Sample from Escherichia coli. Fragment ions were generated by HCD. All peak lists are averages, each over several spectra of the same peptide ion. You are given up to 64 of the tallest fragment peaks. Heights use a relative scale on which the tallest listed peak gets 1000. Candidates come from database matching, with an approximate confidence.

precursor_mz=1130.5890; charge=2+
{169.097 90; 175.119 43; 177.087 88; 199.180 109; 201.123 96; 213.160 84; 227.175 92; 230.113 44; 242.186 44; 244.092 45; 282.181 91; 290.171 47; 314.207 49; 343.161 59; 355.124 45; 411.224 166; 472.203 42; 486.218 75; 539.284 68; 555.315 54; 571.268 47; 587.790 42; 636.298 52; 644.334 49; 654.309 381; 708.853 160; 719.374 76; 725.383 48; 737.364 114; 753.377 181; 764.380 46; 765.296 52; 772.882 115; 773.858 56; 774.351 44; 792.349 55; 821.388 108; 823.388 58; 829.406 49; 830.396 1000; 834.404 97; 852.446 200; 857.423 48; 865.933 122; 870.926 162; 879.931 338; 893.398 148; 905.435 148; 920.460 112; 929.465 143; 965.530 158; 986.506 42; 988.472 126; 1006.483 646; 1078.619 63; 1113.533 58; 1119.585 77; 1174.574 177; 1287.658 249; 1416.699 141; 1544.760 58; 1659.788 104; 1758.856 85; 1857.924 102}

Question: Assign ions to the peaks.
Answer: 169.097 = int PA | 177.087 = y2 | 199.180 = int LI-CO | 201.123 = int IS | 213.160 = int VL | 227.175 = int LI | 242.186 = b2 | 244.092 = int GAD | 282.181 = b3-NH3 | 290.171 = y3 | 314.207 = int LIS | 343.161 = int GADV | 411.224 = int PALE | 539.284 = int PALEGA | 587.790 = b12^2+ | 644.334 = b13^2+ | 708.853 = b14^2+ | 719.374 = b7 | 737.364 = b15^2+ | 772.882 = b16^2+ | 821.388 = b17-H2O^2+ | 830.396 = b17^2+ | 834.404 = b8 | 870.926 = b18-H2O^2+ | 879.931 = b18^2+ | 905.435 = b9 | 920.460 = b19-H2O^2+ | 929.465 = b19^2+ | 988.472 = b10-H2O | 1006.483 = b10 | 1174.574 = b12 | 1287.658 = b13 | 1416.699 = b14 | 1544.760 = b16 | 1659.788 = b17 | 1758.856 = b18 | 1857.924 = b19

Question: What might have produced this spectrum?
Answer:
#1 IKGFSGEDATPALEGADVVLISA, very high, 99%

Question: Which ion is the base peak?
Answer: At m/z 830.396: b17^2+, corresponding to the first 17 residues (IKGFSGEDATPALEGAD), charge 2+.

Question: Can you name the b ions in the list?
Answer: b2, b7, b8, b9, b10, b12, b13, b14, b15, b16, b17, b18 and b19.

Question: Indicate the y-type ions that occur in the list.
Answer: y2 and y3.

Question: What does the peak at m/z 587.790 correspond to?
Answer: That peak, m/z 587.790, is b12^2+: the first 12 residues (IKGFSGEDATPA), charge 2+.